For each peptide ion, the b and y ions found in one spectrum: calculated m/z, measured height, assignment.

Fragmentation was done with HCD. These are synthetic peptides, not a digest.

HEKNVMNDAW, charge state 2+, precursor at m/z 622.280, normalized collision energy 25
205.097	529 [y1];
267.109	190 [b2];
276.134	230 [y2];
427.203	110 [b7(2+)];
484.716	639 [b8(2+)];
505.204	50 [y4];
509.247	40 [b4];
520.235	999 [b9(2+)];
608.315	210 [b5];
636.245	60 [y5];
739.356	270 [b6];
853.398	140 [b7];
968.425	260 [b8];
977.451	140 [y8];
1039.463	430 [b9];
1106.494	120 [y9]

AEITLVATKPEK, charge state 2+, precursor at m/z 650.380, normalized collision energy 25
147.113	110 [y1];
201.087	589 [b2];
276.155	20 [y2];
314.171	310 [b3];
373.208	480 [y3];
386.732	20 [y7(2+)];
415.219	500 [b4];
443.274	60 [y8(2+)];
493.798	350 [y9(2+)];
501.303	180 [y4];
528.303	280 [b5];
550.340	839 [y10(2+)];
602.351	310 [y5];
614.861	120 [y11(2+)];
627.371	210 [b6];
673.388	969 [y6];
698.408	80 [b7];
772.456	999 [y7];
799.456	40 [b8];
885.540	390 [y8];
927.551	20 [b9];
986.588	519 [y9];
1099.672	130 [y10];
1153.646	40 [b11]

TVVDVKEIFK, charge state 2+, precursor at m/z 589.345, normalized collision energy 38
147.113	300 [y1];
201.123	999 [b2];
294.181	330 [y2];
300.192	40 [b3];
332.705	20 [y5(2+)];
382.239	130 [y6(2+)];
407.265	200 [y3];
415.219	120 [b4];
439.753	110 [y7(2+)];
489.287	140 [y8(2+)];
514.287	30 [b5];
536.308	390 [y4];
538.821	20 [y9(2+)];
664.403	320 [y5];
763.471	300 [y6];
771.425	80 [b7];
878.498	480 [y7];
884.509	20 [b8];
977.567	490 [y8]

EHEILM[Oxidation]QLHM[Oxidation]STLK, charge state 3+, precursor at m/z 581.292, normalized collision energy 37
147.113	654 [y1];
260.197	197 [y2];
267.109	999 [b2];
361.245	99 [y3];
366.689	49 [y6(2+)];
385.181	37 [b6(2+)];
396.151	579 [b3];
448.277	210 [y4];
509.235	247 [b4];
560.778	37 [y9(2+)];
595.312	210 [y5];
622.320	271 [b5];
732.371	358 [y6];
769.355	49 [b6];
845.455	160 [y7];
897.413	49 [b7];
973.514	49 [y8]

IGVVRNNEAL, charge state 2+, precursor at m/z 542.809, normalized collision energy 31
132.102	400 [y1];
171.113	300 [b2];
203.139	360 [y2];
270.181	220 [b3];
377.222	100 [b7(2+)];
441.743	390 [b8(2+)];
477.262	120 [b9(2+)];
525.351	80 [b5];
639.394	50 [b6];
716.369	250 [y6];
753.437	270 [b7];
815.437	460 [y7];
882.479	889 [b8];
914.505	270 [y8];
953.516	539 [b9];
971.527	999 [y9]

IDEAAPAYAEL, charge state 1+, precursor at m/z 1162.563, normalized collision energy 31
229.118	90 [b2];
261.145	50 [y2];
358.161	100 [b3];
429.198	160 [b4];
495.245	100 [y4];
500.235	140 [b5];
566.282	30 [y5];
597.288	110 [b6];
663.335	999 [y6];
668.325	80 [b7];
734.372	80 [y7];
831.388	100 [b8];
902.425	30 [b9];
1031.468	50 [b10]

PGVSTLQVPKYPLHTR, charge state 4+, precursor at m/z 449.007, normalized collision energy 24
155.081	87 [b2];
207.116	87 [y3(2+)];
276.167	43 [y2];
337.863	217 [y8(3+)];
413.226	174 [y3];
442.230	130 [b5];
457.764	43 [y7(2+)];
506.290	999 [y8(2+)];
513.960	174 [y13(3+)];
546.982	43 [y14(3+)];
555.314	87 [b6];
555.825	174 [y9(2+)];
585.830	174 [b11(2+)];
619.854	174 [y10(2+)];
623.362	174 [y5];
676.396	43 [y11(2+)];
683.372	217 [b7];
726.920	43 [y12(2+)];
770.436	261 [y13(2+)];
782.441	43 [b8];
786.426	130 [y6]